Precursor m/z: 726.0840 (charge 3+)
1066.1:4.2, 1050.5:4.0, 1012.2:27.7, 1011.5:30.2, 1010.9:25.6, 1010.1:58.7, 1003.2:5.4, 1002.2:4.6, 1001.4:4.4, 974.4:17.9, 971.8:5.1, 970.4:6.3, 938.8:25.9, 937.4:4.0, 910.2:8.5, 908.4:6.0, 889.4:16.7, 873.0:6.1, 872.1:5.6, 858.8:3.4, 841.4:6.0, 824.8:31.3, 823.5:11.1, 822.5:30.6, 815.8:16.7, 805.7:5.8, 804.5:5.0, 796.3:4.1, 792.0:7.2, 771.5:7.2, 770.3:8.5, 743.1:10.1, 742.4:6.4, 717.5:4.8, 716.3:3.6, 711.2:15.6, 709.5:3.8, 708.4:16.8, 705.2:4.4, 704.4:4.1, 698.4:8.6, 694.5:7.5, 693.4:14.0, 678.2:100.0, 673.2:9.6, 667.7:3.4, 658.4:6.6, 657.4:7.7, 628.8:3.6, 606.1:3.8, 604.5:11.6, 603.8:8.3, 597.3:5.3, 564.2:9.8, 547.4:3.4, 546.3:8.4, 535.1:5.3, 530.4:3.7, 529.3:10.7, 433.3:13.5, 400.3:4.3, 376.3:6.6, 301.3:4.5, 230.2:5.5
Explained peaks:
376.3  y1+ +K(tmt)
433.3  y2+ +G
546.3  y3+ +I
693.4  y4+ +F
822.5  y5+ +E
937.4  y6+ +D
1050.5  y7+ +I
603.8  y8++ +R
824.8  y13++
889.4  y14++ +E
938.8  y15++ +V
301.3  b1+ +(tmt)-A
400.3  b2+ +V
529.3  b3+ +E
657.4  b5+ +GA
770.3  b6+ +I
841.4  b7+ +A
970.4  b8+ +E
564.2  b9++ +R
678.2  b11++ +ID
804.5  y5-H2O+
530.4  b3+ isotope
547.4  y3+ isotope
694.5  y4+ isotope
Best hit: (tmt)-AVEGAIAERIDEFIGK(tmt)
Match confidence: high, 99%
Alternative assignments: none
Mods: a TMT 6/10/11-plex tag on the N-terminus and a TMT 6/10/11-plex tag on K16
Error: -0.2 ppm
Matched intensity: 46%
Bonds covered: 14 of 15
Protein match: Zinc finger protein ZPR1 (Zpr1, Q62384)
Location: 166-181
Measured neutral mass: 2175.230 Da
Residues whose order the peaks leave open: G4-A5

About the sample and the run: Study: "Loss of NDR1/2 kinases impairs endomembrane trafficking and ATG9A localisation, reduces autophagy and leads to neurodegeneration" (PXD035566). Sampled organism(s): Mus musculus. Recorded for this sample: strain: C57BL/6J background; material: hippocampus; time: postnatal day 20; extract: total proteome (phospho-enrichment flow-through), high-pH reversed-phase fraction; tmt mix: 5 control and 5 Ndr1/2 double knockout hippocampi; fraction: high-pH fraction 4. The peptides come from proteins digested with trypsin. Run on Orbitrap Eclipse, fragmented with CID. MS2 resolution: low (0.5 m/z tolerance).